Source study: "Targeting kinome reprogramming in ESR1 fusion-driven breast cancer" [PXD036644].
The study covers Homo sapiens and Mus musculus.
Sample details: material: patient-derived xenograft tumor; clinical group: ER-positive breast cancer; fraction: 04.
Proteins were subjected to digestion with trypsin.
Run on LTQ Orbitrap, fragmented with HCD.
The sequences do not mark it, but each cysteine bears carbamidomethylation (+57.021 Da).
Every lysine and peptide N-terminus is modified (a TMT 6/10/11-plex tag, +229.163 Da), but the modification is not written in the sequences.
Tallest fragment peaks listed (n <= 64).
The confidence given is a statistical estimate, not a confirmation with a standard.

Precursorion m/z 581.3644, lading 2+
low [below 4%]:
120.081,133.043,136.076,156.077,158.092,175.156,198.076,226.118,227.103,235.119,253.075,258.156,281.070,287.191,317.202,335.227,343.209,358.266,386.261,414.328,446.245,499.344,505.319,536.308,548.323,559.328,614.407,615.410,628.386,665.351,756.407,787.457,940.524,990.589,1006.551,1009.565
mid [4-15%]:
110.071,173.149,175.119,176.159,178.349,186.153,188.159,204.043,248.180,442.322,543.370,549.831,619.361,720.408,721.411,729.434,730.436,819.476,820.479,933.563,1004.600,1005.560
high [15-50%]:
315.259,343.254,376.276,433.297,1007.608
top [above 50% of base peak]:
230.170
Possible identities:
1) IVTADGK (confidence 99%)
PTMs: only the fixed ones; Formula: C46[13C]8H94N10[15N]2O15; Theoretical neutral mass: 1160.7171 Da; Share of listed intensity explained: 50%; Bond coverage: 6 of 6; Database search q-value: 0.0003; Order not fixed by the main ion series: none
Assignments:
| m/z | ion |
|---|---|
| 376.276 | y1 |
| 433.297 | y2 |
| 548.323 | y3 |
| 619.361 | y4 |
| 720.408 | y5 |
| 819.476 | y6 |
| 343.254 | b1 |
| 442.322 | b2 |
| 543.370 | b3 |
| 614.407 | b4 |
| 729.434 | b5 |
| 358.266 | y1-H2O |
| 315.259 | a1 |
| 414.328 | a2 |
| 230.170 | cleaved tag |